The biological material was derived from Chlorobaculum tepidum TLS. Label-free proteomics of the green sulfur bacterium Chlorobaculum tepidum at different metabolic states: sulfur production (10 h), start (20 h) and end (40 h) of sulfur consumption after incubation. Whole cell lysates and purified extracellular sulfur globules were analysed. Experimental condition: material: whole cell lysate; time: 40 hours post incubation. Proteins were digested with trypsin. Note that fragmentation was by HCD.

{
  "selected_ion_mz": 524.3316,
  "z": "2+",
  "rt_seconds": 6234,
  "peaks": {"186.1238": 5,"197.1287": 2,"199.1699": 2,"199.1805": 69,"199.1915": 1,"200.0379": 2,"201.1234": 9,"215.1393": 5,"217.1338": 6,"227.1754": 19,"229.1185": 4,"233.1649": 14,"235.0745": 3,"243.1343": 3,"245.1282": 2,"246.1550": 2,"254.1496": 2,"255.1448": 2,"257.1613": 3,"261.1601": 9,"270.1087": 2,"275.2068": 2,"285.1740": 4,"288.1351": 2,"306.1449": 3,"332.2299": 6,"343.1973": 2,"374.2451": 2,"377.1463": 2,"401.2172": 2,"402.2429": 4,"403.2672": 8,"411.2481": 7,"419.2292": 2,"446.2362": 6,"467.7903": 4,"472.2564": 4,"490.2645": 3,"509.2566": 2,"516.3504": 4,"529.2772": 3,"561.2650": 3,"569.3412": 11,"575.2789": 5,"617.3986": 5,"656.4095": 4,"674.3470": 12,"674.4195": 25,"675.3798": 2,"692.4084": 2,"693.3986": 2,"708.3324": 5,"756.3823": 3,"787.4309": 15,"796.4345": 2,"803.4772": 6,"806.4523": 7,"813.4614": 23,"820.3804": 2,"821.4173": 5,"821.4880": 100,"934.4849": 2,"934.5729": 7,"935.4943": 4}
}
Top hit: LIFGTLAGKK (99%)
Molecular formula: C50H86N12O12
Theoretical neutral mass: 1046.6488 Da
Precursor mass error: -0.2 ppm
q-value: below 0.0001
From protein: Purine nucleoside phosphorylase (deoD, Q8KBH2)
Species: Chlorobaculum tepidum
Observed mass: 1046.649 Da
Order not fixed by the main ion series: none
Labelled peaks:
y2	275.2068
y3	332.2299
y4	403.2672
y5	516.3504
y6	617.3986
y7	674.4195
y8	821.4880
y8++	411.2481
y9	934.5729
y9++	467.7903
b2	227.1754
b3	374.2451
y7-H2O	656.4095
y8-H2O	803.4772
y8-H2O++	402.2429
a2	199.1805
int. GK	186.1238
int. TL-H2O	197.1287
int. TL	215.1393
int. IF-CO	233.1649
int. AGK	257.1613
int. IF	261.1601
int. FGT-H2O	288.1351
int. FGT	306.1449
int. GTLA	343.1973
int. IFGT	419.2292
Further peaks fit a co-eluting peptide: DILFDAEAR (2+), giving b2 229.1185, y2 246.1550, y4 446.2362, y5 561.2650, y6 708.3324, y7 821.4173